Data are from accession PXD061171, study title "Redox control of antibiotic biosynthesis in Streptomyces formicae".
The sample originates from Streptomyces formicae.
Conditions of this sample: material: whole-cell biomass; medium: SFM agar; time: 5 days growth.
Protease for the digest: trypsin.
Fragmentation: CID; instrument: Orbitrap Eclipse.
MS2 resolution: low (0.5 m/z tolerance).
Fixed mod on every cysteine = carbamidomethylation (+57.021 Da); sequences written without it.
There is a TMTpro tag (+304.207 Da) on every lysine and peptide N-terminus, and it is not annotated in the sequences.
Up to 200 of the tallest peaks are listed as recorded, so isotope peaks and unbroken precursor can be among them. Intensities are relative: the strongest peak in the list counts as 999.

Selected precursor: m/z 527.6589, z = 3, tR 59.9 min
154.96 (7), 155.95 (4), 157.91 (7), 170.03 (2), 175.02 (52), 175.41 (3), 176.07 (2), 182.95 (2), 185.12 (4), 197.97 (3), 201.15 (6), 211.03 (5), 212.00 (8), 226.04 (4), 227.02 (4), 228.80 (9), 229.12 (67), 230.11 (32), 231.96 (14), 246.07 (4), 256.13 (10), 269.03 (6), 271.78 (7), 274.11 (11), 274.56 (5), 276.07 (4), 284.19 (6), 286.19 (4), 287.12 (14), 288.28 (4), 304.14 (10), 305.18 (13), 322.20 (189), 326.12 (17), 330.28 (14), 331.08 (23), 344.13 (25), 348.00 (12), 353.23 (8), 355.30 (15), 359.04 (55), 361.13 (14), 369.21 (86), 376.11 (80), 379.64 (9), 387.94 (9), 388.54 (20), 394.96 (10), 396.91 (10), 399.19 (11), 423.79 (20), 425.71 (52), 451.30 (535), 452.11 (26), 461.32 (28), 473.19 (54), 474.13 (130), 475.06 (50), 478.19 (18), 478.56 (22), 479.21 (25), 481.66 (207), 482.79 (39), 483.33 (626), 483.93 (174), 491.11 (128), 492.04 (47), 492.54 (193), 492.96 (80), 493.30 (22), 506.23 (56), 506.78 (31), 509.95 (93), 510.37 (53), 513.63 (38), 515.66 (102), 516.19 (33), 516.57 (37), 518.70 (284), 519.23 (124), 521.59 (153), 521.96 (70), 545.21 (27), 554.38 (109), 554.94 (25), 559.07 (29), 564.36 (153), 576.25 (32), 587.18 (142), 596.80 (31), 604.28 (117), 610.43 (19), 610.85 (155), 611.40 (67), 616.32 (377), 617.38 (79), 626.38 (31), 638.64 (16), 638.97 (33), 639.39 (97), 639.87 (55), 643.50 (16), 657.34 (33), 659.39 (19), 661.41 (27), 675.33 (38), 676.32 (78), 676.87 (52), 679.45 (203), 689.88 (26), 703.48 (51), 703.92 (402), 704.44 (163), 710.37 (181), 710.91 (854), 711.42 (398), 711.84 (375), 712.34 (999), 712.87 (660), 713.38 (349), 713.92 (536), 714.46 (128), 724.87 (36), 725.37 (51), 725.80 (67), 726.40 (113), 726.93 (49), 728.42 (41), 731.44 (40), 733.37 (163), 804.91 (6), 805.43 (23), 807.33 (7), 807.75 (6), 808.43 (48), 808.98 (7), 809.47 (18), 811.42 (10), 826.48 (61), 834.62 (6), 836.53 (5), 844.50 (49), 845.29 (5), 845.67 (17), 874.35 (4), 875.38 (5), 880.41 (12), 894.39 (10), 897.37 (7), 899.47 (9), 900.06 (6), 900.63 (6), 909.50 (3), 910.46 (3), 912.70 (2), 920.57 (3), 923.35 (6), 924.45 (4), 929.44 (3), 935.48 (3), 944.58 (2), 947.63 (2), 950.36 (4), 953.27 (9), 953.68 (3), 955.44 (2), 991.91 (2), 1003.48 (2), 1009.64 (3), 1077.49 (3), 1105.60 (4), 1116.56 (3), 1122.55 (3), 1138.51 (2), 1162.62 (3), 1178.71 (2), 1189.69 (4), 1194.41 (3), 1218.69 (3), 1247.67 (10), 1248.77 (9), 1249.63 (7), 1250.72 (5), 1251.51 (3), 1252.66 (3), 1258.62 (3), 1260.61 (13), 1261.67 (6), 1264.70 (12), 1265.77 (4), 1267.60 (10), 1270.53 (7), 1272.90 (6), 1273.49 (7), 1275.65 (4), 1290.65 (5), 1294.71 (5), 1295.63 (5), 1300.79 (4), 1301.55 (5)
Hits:
#1 KLDAALGER (99%)
Intensity explained: 21%
Backbone bonds with an ion: 8 of 8
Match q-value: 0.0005
Organism: Streptomyces formicae
Neutral mass: 1579.955 Da
Stretches of unproven order: none
Peak labels:
  175.02 y1+
  344.13 y3-NH3+
  369.21 b1++
  474.13 y4+
  475.06 y4+ iso1
  483.33 b3++
  509.95 b4-H2O++
  518.70 b4++
  545.21 y5+
  554.38 b5++
  610.85 b6++
  616.32 y6+
  617.38 y6+ iso1
  639.39 b7++
  703.92 b8++
  731.44 y7+
  844.50 y8+